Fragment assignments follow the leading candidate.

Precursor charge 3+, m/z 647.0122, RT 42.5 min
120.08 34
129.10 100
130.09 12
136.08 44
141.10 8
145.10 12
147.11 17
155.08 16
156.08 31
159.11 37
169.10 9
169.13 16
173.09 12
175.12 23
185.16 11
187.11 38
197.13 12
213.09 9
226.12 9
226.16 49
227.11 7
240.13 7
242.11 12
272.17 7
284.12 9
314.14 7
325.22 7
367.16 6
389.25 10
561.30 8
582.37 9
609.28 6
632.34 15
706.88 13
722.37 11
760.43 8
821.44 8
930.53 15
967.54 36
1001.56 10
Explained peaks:
175.12  y1
389.25  y3
561.30  y5
632.34  y6
760.43  y7
930.53  y9
1001.56  y10
706.88  y14++
187.11  b2
169.10  b2-H2O
159.11  a2
242.11  internal PGS
284.12  internal PAD
Proposed peptide: SVVPGSPADQAGLKAGDTIR - 90%
Precursor mass error: -1.2 ppm | Intensity explained: 29% | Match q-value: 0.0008 | Peptide ends: one end was not made by the enzyme | Residues whose order the peaks leave open: S1-V2, V3-S6, P7-Q10, G12-L13, G16-D17, T18-I19

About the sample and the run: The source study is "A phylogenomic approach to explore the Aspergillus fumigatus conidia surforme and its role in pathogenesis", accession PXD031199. Experimental condition: material: conidial surface peptides (trypsin shaving); medium: potato dextrose agar. The peptides come from proteins digested with trypsin. These spectra were measured on Q Exactive HF.